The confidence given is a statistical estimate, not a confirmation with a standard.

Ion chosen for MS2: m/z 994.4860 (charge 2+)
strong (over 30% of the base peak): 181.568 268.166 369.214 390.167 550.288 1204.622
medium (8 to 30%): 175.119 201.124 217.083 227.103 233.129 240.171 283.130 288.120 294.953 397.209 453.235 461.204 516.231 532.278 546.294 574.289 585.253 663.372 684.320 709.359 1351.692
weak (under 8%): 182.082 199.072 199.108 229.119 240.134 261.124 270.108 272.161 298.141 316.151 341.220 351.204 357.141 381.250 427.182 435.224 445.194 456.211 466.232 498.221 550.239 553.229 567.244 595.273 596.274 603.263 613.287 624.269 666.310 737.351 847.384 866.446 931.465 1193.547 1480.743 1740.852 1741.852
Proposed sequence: DLSEASVYPEYALPK[Acetyl]TY
Estimated confidence: 99%
Mods: acetylation on K15; Monoisotopic mass: 1986.9462 Da; Precursor mass error: +5.6 ppm; Cleavages seen: 10 of 16; Observed mass: 1986.957 Da; Residues whose order the peaks leave open: D1-L2, V7-A12
Peak assignments: 550.288 is y4, 369.214 is int PK[Acetyl]T, 390.167 is int YPE, 461.204 is int PEYA, 532.278 is y4-H2O, 574.289 is int PEYAL, 585.253 is b6-H2O, 684.320 is b7-H2O, 288.120 is int SEA, 453.235 is y3, 201.124 is a2, 283.130 is y2, 663.372 is y5, 516.231 is b5, 351.204 is int PK[Acetyl]T-H2O, 603.263 is b6, 298.141 is b3-H2O, 498.221 is b5-H2O, 182.082 is y1, 381.250 is int LPK[Acetyl], 427.182 is b4-H2O, 435.224 is y3-H2O, 847.384 is b8-H2O, 229.119 is b2, 316.151 is b3, 270.108 is int SEA-H2O, 553.229 is int YPEY, 445.194 is b4

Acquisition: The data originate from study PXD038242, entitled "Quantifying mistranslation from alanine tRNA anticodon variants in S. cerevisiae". Species sampled: Saccharomyces cerevisiae. Conditions of this sample: material: cells; medium: medium lacking leucine and uracil. Enzyme: trypsin. Peptides were fragmented with HCD and the spectra were recorded on Orbitrap Eclipse.